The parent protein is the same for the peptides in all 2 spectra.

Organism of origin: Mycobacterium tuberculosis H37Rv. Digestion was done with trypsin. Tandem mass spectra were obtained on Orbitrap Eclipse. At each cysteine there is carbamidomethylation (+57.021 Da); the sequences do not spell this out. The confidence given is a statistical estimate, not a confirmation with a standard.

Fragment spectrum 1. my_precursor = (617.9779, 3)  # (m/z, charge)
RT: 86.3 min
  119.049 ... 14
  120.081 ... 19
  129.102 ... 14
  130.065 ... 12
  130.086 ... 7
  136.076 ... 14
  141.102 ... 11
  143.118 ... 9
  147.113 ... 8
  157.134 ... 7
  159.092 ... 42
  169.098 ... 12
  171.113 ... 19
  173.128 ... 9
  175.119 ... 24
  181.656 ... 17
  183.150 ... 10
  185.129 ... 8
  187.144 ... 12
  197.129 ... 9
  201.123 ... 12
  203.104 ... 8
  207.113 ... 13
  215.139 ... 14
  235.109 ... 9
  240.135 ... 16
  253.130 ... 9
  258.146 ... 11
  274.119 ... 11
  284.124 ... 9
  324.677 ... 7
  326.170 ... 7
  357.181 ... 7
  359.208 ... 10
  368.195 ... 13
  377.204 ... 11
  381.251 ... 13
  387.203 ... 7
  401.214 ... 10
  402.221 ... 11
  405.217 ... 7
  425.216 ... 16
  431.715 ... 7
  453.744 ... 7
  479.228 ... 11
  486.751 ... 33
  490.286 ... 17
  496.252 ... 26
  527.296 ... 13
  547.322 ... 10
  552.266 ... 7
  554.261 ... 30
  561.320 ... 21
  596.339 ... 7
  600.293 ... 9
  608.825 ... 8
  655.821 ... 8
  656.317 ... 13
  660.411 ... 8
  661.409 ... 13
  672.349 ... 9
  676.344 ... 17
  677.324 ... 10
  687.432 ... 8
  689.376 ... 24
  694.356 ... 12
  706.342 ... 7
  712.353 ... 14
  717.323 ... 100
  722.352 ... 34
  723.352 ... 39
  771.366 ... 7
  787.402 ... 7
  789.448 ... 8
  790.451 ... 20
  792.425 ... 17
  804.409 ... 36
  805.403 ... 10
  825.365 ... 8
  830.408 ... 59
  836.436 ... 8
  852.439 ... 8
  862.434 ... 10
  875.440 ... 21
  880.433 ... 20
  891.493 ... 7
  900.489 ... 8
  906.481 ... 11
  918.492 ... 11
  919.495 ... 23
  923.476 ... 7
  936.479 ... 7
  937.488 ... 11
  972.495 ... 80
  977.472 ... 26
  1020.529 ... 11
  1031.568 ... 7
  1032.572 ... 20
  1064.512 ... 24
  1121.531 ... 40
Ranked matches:
1. PAAQQPTWPADQALAMR | 99%
Ion assignments:
  972.495 y9
  159.092 imm(W)
  804.409 y7
  486.751 y9++
  496.252 b5
  977.472 b9
  689.376 y6
  175.119 y1
  561.320 y5
  875.440 y8
  880.433 b8
  676.344 b7-H2O
  490.286 y4
  425.216 internal-AQQP
  240.135 b3
  368.195 b4
  694.356 b7
  169.098 b2
  377.204 y3
  479.228 b5-NH3
  141.102 a2
  862.434 b8-H2O
  677.324 b7-NH3
  284.124 internal-PAD
  672.349 y6-NH3
  852.439 a8

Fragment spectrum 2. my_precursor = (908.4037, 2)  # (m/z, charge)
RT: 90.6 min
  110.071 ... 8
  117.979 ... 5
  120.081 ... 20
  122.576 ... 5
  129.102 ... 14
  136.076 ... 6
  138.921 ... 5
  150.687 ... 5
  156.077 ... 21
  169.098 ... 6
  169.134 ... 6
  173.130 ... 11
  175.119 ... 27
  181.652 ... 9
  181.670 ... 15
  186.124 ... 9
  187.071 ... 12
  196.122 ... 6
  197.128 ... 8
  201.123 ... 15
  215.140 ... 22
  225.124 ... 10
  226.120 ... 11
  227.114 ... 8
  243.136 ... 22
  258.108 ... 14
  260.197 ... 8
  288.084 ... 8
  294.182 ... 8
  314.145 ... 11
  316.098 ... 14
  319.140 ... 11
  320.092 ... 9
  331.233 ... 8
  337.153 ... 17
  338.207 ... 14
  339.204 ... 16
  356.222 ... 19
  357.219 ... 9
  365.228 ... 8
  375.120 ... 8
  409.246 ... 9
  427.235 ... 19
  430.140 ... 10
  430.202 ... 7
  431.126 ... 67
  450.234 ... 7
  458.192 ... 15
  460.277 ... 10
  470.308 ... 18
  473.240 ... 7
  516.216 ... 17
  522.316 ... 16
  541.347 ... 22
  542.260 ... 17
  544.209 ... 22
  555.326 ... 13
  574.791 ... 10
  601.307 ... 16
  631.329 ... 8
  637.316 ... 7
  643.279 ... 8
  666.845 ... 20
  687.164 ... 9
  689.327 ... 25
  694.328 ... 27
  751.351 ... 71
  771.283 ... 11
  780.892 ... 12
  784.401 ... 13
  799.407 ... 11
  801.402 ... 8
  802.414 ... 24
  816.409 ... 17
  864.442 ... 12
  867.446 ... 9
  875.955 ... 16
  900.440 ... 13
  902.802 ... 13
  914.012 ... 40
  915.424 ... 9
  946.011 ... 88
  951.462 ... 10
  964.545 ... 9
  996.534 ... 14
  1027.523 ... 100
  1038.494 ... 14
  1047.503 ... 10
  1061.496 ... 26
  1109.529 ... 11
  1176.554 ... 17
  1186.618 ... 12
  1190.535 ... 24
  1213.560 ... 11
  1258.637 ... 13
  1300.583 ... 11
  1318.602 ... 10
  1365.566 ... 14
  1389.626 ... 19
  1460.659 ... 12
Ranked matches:
1. LSDGDDGEPQLFDLSAH | 99%
Ion assignments:
  1027.523 y9
  689.327 y6
  802.414 y7
  156.077 y1
  120.081 imm(F)
  427.235 y4
  542.260 y5
  201.123 b2
  784.401 y7-H2O
  173.130 a2
  314.145 y3
  771.283 b8-H2O
  110.071 imm(H)
  227.114 y2

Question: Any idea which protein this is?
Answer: Phospho-2-dehydro-3-deoxyheptonate aldolase AroG (aroG, O53512).

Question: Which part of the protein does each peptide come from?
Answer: PAAQQPTWPADQALAMR (33-49), LSDGDDGEPQLFDLSAH (261-277).

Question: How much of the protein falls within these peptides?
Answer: 34 of its 462 residues (7%).